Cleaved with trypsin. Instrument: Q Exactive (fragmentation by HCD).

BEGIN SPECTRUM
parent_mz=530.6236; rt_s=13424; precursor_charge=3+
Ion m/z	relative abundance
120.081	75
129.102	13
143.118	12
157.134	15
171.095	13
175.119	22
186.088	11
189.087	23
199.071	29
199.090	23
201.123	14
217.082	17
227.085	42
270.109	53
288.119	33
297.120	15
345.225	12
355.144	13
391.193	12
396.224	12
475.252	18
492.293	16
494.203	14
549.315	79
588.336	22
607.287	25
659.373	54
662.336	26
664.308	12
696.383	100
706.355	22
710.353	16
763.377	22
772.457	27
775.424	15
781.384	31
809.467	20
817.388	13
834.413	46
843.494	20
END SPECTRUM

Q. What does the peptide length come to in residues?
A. A total of 15 residues.

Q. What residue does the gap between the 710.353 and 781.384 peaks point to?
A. Gap of 71.031 observed, consistent with residue mass 71.037 for alanine (A).

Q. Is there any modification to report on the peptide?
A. No modifications to list.

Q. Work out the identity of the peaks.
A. y1 +R = 175.119, y3 +VA = 345.225, y4 +F = 492.293, y5 +G = 549.315, y6 +F = 696.383, y7 +L = 809.467, b7 = 710.353, b8 +A = 781.384, b3-H2O = 297.120, b8-H2O = 763.377, int(ANPL) = 396.224, imm. F = 120.081

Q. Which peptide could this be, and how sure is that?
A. EANPLGQALFGFVAR - 90%

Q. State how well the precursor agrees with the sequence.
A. We calculate m/z 530.6193, so the error is +8.0 ppm.

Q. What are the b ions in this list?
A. b7 and b8.

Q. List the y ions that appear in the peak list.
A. y1, y3, y4, y5, y6 and y7.

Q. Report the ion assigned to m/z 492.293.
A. Peak at m/z 492.293, assigned y4: the last 4 residues (FVAR), charge 1+.